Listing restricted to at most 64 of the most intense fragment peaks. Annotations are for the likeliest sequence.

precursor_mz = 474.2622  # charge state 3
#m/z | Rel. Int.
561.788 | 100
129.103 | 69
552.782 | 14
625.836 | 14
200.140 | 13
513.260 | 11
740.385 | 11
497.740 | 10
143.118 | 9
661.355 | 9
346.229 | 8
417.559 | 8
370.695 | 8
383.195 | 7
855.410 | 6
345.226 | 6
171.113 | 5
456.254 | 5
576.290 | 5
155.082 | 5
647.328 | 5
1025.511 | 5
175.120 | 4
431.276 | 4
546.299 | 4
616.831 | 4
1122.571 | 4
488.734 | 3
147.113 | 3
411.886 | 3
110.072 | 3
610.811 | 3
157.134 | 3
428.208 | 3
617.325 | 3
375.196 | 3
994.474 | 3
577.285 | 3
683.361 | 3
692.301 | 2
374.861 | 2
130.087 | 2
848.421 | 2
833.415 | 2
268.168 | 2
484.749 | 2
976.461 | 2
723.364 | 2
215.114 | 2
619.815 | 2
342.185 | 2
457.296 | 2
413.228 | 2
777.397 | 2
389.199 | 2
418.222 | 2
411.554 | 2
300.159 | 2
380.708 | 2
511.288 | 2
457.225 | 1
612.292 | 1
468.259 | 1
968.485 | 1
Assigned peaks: {"147.113": "y1 +K", "431.276": "y4 +RGA", "546.299": "y5 +D", "683.361": "y6 +H", "342.185": "y6++", "740.385": "y7 +G", "370.695": "y7++", "855.410": "y8 +D", "428.208": "y8++", "968.485": "y9 +L", "484.749": "y9++", "1025.511": "y10 +G", "513.260": "y10++", "1122.571": "y11 +P", "561.788": "y11++", "374.861": "y11+++", "625.836": "y12++ +K", "417.559": "y12+++", "661.355": "y13++ +A", "171.113": "b2 +VA", "129.103": "y1-H2O", "130.087": "y1-NH3", "200.140": "y2-H2O", "723.364": "y7-NH3", "552.782": "y11-H2O++", "616.831": "y12-H2O++", "617.325": "y12-NH3++", "143.118": "a2", "468.259": "p-H2O+++", "155.082": "PG internal", "268.168": "PGL internal", "383.195": "PGLD internal", "110.072": "imm. H", "375.196": "y11+++ M+1"}
Possible identities:
1) VAKPGLDGHDRGAK - 99%
PTMs: none
Formula: C60H101N21O19
Theoretical neutral mass: 1419.7583 Da
Mass error: +4.6 ppm
Intensity explained: 79%
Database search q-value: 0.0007

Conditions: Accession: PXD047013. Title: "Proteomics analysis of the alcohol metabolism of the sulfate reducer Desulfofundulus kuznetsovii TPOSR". Taxonomy: Desulfofundulus sp. TPOSR. Conditions of this sample: strain: TPOSR (DSM 110707); genome: GCF_011393055.1; material: cells; treatment: lactate (20 mM) as electron donor; time: mid-exponential phase. Enzyme: trypsin. Instrument: Orbitrap Exploris 480 (fragmentation by HCD).